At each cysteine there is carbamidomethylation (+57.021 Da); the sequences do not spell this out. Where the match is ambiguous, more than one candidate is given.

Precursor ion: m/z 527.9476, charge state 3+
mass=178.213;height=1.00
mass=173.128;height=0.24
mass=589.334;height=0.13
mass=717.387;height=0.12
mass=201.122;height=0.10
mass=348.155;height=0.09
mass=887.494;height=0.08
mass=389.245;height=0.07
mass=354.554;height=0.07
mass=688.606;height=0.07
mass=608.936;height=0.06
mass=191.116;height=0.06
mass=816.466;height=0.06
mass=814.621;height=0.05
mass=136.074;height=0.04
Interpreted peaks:
389.25	y2 +K(gg)K
589.33	y4 +AE
717.39	y5 +Q
816.47	y6 +V
887.49	y7 +A
201.12	b2 +SL
173.13	a2
348.16	internal-FAE
Candidate: SLFAEFAVQAEK(gg)K
Certainty: 0.95
Modified residues: a diglycine remnant of ubiquitin on K12 | Intensity explained: 39% | Backbone bonds with an ion: 6 of 12 | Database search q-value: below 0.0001 | Neutral mass: 1580.821 Da

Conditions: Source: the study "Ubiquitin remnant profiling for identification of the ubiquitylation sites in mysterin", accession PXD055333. Source organism: Homo sapiens. Experimental condition: strain: HEK293T; material: cells; genotype: mysterin ATPase mutant (K2426A/K2775A) overexpression; extract: K-ε-GG ubiquitin remnant peptide enrichment. Enzyme used for proteolysis: trypsin. Spectra were recorded on Orbitrap Fusion Lumos using HCD fragmentation.